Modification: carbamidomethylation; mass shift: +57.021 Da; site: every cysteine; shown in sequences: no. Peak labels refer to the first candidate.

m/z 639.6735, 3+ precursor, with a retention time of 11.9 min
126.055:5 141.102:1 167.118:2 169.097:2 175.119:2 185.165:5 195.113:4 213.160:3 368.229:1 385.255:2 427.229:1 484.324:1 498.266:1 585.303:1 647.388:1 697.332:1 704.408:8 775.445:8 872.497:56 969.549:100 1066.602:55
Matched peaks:
ion	m/z
y1	175.12
y5	697.33
Peptide call: IHNKLEFPQIIYMDR
Confidence: uncertain, 60%
Lower-ranked matches: something else (uncertain, 40%)
Precursor neutral mass: 1915.999 Da

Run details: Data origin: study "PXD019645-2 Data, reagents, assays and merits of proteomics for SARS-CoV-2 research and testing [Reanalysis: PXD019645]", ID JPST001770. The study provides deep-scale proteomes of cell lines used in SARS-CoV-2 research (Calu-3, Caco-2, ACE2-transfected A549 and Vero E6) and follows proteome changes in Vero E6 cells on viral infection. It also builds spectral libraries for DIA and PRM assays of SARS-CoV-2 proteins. The proteins were cleaved with trypsin. The spectra were recorded on Orbitrap Fusion Lumos.